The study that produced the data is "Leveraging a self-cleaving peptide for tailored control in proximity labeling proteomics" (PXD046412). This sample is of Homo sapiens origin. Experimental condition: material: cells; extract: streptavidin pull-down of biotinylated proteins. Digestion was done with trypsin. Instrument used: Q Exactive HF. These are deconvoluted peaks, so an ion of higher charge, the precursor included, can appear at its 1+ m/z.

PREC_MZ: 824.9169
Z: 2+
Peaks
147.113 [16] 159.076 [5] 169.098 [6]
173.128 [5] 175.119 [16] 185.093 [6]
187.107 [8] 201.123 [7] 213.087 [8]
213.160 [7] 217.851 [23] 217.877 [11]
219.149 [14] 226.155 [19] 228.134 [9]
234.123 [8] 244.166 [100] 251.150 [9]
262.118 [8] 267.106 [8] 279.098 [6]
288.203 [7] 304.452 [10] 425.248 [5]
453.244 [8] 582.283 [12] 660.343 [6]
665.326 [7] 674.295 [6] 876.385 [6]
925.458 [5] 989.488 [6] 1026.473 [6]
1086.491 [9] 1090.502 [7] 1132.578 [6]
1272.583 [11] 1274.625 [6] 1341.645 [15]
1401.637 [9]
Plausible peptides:
1. TTIHEM(ox)FLSTLDPK [high, 90%]
Modifications: oxidation on M6; Calculated mass: 1647.8178 Da; Mass error: +0.9 ppm; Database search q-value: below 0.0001; Protein's organism: Homo sapiens
Annotation: y2 244.166, y2-H2O 226.155, y1 147.113, b5 582.283, b4 453.244, b6-CH4SO 665.326, b7 876.385, b2-H2O 185.093, b8 989.488, a4 425.248